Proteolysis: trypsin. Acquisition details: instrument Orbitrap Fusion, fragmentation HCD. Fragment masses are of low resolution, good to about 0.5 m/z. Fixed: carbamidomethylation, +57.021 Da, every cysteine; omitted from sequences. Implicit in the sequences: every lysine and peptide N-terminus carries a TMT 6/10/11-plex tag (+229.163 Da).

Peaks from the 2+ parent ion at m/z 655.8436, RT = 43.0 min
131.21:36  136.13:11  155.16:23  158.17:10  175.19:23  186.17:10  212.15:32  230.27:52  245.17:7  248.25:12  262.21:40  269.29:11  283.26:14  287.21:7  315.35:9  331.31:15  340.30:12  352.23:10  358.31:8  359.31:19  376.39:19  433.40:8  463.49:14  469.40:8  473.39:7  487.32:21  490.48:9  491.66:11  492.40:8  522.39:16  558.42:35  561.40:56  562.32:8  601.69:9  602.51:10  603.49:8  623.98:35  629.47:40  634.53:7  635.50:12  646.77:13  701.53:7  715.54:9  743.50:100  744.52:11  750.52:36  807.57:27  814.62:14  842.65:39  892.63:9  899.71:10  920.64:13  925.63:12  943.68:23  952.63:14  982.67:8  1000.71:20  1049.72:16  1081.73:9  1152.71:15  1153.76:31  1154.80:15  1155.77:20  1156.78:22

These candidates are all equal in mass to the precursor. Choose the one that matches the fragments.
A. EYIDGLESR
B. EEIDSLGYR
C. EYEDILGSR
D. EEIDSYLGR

Final answer: A, EYIDGLESR. Totals of matched b and y ions: 11 for A, 4 for B, 6 for C and 4 for D.

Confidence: very high
Matched peaks: 175.19 = y1, 262.21 = y2, 561.40 = y5, 952.63 = y8, 359.31 = b1, 522.39 = b2, 635.50 = b3, 750.52 = b4, 807.57 = b5, 920.64 = b6, 1049.72 = b7, 158.17 = y1-NH3, 245.17 = y2-NH3, 487.32 = y4-NH3, 331.31 = a1, 892.63 = a6, 136.13 = immonium Y, 562.32 = y5 M+1